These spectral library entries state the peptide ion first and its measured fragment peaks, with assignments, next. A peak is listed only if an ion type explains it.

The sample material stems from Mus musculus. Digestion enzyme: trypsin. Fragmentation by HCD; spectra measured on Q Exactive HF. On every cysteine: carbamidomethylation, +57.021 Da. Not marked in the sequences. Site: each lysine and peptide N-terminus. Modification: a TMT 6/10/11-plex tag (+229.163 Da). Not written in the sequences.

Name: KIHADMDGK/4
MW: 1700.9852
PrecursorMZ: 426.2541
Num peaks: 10
230.171 100 tag ion
294.218 12 b1++
350.760 18 b2++
376.276 41 y1
419.289 17 b3++
433.297 77 y2
512.322 12 b5++
530.314 5 y3-H2O
548.325 46 y3
587.430 4 b1
Confidence: 99%

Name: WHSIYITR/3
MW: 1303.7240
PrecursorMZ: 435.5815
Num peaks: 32
136.076 97 immonium Y
157.108 4 y1-H2O
158.092 31 y1-NH3
159.092 5 immonium W
173.128 50 internal SI-CO
175.119 86 y1
187.144 9 internal IT-CO
201.123 12 internal SI
215.139 11 internal IT
225.098 7 internal HS
230.170 82 tag ion
259.140 67 y2-NH3
276.166 33 y2
277.156 33 b2++
311.668 17 b3-H2O++
320.674 19 b3++
364.186 11 internal SIY
372.224 11 y3-NH3
378.203 5 internal YIT
388.254 25 a1
389.250 41 y3
416.249 51 b1
525.313 17 a2
534.303 5 y4-H2O
535.286 8 y4-NH3
552.314 100 y4
553.309 45 b2
612.347 6 a3
622.330 15 b3-H2O
640.341 15 b3
665.398 20 y5
752.429 19 y6
Confidence: 99%

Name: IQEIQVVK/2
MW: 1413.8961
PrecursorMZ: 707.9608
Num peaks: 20
230.171 100 tag ion
242.150 3 internal IQ
258.109 4 internal QE
315.259 23 a1
343.254 28 b1
371.193 11 internal QEI
376.276 26 y1
443.318 5 a2
471.313 13 b2
475.345 22 y2
572.362 6 a3
574.414 16 y3
600.356 25 b3
685.444 5 y4-NH3
702.472 4 y4
713.440 12 b4
815.553 5 y5
841.500 22 b5
940.566 11 b6
1072.656 3 y7
Confidence: 90%